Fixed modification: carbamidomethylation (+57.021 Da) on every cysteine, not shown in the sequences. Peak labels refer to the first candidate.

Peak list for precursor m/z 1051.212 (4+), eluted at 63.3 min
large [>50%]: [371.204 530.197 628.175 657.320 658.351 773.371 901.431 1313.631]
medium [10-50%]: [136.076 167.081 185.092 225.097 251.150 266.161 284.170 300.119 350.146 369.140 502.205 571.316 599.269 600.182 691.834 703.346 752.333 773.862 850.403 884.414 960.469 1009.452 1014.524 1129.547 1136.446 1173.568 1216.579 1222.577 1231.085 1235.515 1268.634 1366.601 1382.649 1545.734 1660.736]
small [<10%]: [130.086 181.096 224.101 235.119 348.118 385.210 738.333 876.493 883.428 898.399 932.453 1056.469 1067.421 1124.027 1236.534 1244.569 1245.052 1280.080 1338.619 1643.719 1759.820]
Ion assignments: 284.170 y(2) +HK; 371.204 y(3) +S; 571.316 y(5) +SL; 658.351 y(6) +S; 773.371 y(7) +D; 901.431 y(8) +Q; 1014.524 y(9) +I; 1129.547 y(10) +D; 1216.579 y(11) +S; 1313.631 y(12) +P; 657.320 y(12)++; 628.175 b(5); 1067.421 b(10); 1366.601 b(13) +SVL; 752.333 b(14)++ +H; 1009.452 b(19)++; 1280.080 b(24)++; 130.086 y(1)-NH3; 266.161 y(2)-H2O; 883.428 y(8)-H2O; 884.414 y(8)-NH3; 1382.649 y(13)-H3PO4; 691.834 y(13)-H3PO4++; 1545.734 y(14)-H3PO4; 1660.736 y(15)-H3PO4; 1759.820 y(16)-H3PO4; 1244.569 y(23)-H3PO4++; 530.197 b(5)-H3PO4; 898.399 b(9)-H3PO4; 1056.469 b(11)-H3PO4; 1136.446 b(11)-H2O; 1235.515 b(12)-H2O; 1268.634 b(13)-H3PO4; 703.346 b(14)-H3PO4++; 850.403 b(16)-H2O++; 960.469 b(19)-H3PO4++; 1124.027 b(22)-H3PO4++; 1173.568 b(23)-H3PO4++; 1231.085 b(24)-H3PO4++; 600.182 a(5); 167.081 int(PS-H2O); 185.092 int(PS); 225.097 int(SH); 235.119 int(HP); 251.150 int(LH); 300.119 int(PSD); 350.146 int(PDH); 136.076 imm(Y)
Sequences that fit: {"[Gln->pyro-Glu]-QS[Phospho]PDHPTLGASVLHITENGPTEVDYS[Phospho]PSDIQDSSLSHK": 0.99}
Mods: cyclisation to pyroglutamate on the N-terminus, phosphorylation on S2 and phosphorylation on S26
Molecular formula: C173H267N47O71P2
Calculated mass: 4200.8202 Da
Explained intensity: 88%
Protein's organism: Mus musculus
Neutral mass: 4200.819 Da

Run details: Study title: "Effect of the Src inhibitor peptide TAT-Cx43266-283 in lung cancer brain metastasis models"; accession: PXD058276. Sample organism: Mus musculus. Protease used: trypsin. Source instrument: Q Exactive.